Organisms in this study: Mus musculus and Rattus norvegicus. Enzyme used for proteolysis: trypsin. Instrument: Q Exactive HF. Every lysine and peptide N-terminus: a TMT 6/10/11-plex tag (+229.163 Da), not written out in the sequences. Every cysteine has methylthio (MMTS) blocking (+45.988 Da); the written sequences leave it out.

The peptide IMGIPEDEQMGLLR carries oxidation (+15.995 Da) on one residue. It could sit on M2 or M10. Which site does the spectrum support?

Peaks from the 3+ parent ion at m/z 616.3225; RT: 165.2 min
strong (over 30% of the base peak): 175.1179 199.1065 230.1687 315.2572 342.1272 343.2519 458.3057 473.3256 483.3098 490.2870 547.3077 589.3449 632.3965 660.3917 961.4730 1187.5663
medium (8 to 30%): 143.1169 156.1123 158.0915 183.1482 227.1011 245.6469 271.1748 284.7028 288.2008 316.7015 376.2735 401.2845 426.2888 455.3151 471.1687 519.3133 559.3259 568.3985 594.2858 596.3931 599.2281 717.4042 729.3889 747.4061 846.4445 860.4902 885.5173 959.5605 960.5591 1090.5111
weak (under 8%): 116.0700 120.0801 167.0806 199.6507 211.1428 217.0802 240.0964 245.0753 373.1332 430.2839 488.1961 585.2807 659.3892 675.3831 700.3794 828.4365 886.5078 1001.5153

Putting the modification on M2 matches b3 at 547.3077, b4 at 660.3917 and y10 at 1187.5663; putting it on M10 does not. The peptide is IM[Oxidation]GIPEDEQMGLLR; the site is M2.

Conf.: 99%
Identified fragments:
| m/z | ion |
|---|---|
| 158.09 | y1-NH3 |
| 175.12 | y1 |
| 183.15 | internal IP-CO |
| 199.11 | internal PE-CO |
| 211.14 | internal IP |
| 217.08 | internal ED-CO |
| 227.10 | internal PE |
| 230.17 | cleaved tag |
| 245.08 | internal ED |
| 271.17 | y2-NH3 |
| 288.20 | y2 |
| 315.26 | a1 |
| 342.13 | internal PED |
| 343.25 | b1 |
| 373.13 | internal DEQ |
| 401.28 | y3 |
| 426.29 | b2-CH4SO |
| 458.31 | y4 |
| 471.17 | internal PEDE |
| 483.31 | b3-CH4SO |
| 490.29 | b2 |
| 519.31 | a3 |
| 547.31 | b3 |
| 585.28 | y10-H2O²⁺ |
| 589.34 | y5 |
| 594.29 | y10²⁺ |
| 596.39 | b4-CH4SO |
| 599.23 | internal PEDEQ |
| 632.40 | a4 |
| 660.39 | b4 |
| 700.38 | y6-NH3 |
| 717.40 | y6 |
| 828.44 | y7-H2O |
| 846.44 | y7 |
| 961.47 | y8 |
| 1001.52 | b7 |
| 1090.51 | y9 |
| 1187.57 | y10 |